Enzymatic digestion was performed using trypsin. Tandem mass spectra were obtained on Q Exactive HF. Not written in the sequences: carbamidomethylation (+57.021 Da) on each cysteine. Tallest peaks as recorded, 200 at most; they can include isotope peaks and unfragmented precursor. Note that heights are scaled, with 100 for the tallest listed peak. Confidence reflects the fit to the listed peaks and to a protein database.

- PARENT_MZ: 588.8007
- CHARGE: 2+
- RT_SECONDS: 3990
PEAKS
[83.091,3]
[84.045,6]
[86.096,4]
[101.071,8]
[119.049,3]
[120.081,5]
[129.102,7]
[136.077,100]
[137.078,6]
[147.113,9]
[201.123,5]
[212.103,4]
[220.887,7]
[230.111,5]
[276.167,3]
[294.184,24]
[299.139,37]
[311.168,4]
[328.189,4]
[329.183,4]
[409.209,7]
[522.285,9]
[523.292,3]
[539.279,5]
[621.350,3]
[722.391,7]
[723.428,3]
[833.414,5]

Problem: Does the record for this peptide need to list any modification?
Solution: No, nothing to report.

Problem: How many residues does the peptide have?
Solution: It has 9 residues.

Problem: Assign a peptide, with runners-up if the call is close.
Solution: YYQTVLDFK
P(correct): 99%

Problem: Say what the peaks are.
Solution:
  84.045 imm(Q-NH3)
  86.096 imm(L/I)
  101.071 imm(Q)
  120.081 imm(F)
  129.102 y_1-H2O
  136.077 imm(Y)
  137.078 imm(Y) 13C
  147.113 y_1
  201.123 int(TV)
  294.184 y_2
  299.139 a_2
  328.189 int(VLD)
  329.183 int(QTV)
  409.209 y_3
  522.285 y_4
  523.292 y_4 13C
  621.350 y_5

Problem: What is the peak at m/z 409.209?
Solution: It is y_3 at m/z 409.209: the last 3 residues (DFK), charge 1+.

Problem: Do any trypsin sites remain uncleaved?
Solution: No, none.

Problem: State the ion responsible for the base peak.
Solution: The ion at m/z 136.077 is imm(Y), corresponding to the immonium ion of tyrosine.

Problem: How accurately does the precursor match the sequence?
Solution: Error in ppm: +0.5 (calculated m/z 588.8004).